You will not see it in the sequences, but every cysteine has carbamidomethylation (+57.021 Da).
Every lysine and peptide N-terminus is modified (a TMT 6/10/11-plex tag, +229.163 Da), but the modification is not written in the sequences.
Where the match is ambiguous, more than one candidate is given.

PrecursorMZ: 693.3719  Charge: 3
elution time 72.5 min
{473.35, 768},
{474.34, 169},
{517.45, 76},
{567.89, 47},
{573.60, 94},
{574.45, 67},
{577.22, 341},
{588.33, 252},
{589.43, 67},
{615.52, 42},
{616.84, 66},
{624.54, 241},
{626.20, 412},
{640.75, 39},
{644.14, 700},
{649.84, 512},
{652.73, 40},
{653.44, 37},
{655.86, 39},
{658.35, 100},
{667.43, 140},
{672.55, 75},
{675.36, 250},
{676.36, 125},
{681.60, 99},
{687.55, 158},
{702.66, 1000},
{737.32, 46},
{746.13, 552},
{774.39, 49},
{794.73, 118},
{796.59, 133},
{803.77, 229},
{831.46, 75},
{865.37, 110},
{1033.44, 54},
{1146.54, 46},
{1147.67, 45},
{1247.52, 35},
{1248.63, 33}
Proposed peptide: NETSGSEVLTGVSDPK, very high
Modified residues: only the fixed ones
Elemental formula: C82[13C]8H150N20[15N]2O33
Precursor mass error: -0.3 ppm
Share of listed intensity explained: 58%
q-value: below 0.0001
Organism: Mus musculus
Observed mass: 2077.094 Da
Residues the ladder does not order: N1-V8, P15-K16
Peak annotations: 473.35 = y(2); 588.33 = y(3); 675.36 = y(4); 774.39 = y(5); 831.46 = y(6); 1033.44 = b(8); 517.45 = b(8)^2+; 1146.54 = b(9); 1247.52 = b(10); 624.54 = b(10)^2+; 652.73 = b(11)^2+; 702.66 = b(12)^2+; 746.13 = b(13)^2+; 658.35 = y(4)-17; 615.52 = b(10)-18^2+; 803.77 = y(14)^2+ or b(14)^2+; 687.55 = parent-18^3+; 474.34 = y(2) iso1; 589.43 = y(3) iso1; 676.36 = y(4) iso1; 1248.63 = b(10) iso1

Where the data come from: This sample is of Mus musculus origin. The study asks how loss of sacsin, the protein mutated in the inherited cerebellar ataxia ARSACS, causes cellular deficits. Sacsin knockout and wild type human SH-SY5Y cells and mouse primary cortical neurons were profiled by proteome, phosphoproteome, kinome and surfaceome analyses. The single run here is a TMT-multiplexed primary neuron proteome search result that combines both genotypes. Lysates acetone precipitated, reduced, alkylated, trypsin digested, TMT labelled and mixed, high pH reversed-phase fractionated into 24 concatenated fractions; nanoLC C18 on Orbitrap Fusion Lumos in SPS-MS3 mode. The proteins had been digested by trypsin. Fragmentation = CID. MS2 resolution: low (0.5 m/z tolerance).